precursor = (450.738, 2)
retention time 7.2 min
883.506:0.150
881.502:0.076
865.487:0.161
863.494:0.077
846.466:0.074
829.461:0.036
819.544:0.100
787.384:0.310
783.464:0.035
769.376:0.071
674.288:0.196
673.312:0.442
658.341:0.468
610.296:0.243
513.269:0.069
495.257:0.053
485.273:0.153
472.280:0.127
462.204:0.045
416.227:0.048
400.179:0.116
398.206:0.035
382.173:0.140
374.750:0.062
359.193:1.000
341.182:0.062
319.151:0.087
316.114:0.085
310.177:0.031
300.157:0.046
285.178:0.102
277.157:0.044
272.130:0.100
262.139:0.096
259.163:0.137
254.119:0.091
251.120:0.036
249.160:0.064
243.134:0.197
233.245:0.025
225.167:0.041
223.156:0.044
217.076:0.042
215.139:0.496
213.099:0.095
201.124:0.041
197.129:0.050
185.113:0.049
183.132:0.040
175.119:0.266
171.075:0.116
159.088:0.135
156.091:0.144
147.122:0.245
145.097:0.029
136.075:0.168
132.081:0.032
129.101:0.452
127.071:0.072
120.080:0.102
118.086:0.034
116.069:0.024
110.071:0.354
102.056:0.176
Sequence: LEGEIPDK, confident
Formula: C39H65N9O15
Theoretical neutral mass: 899.4600 Da
Share of listed intensity explained: 41%
Bond coverage: 6 of 7
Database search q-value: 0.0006
What each peak is:
359.193 → y3
215.139 → a2
658.341 → y6
129.101 → y1-H2O
787.384 → y7
243.134 → b2
102.056 → immonium E
472.280 → y4
262.139 → y2
316.114 → int EGE
769.376 → y7-H2O
341.182 → y3-H2O
300.157 → b3

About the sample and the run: The digesting enzyme was trypsin.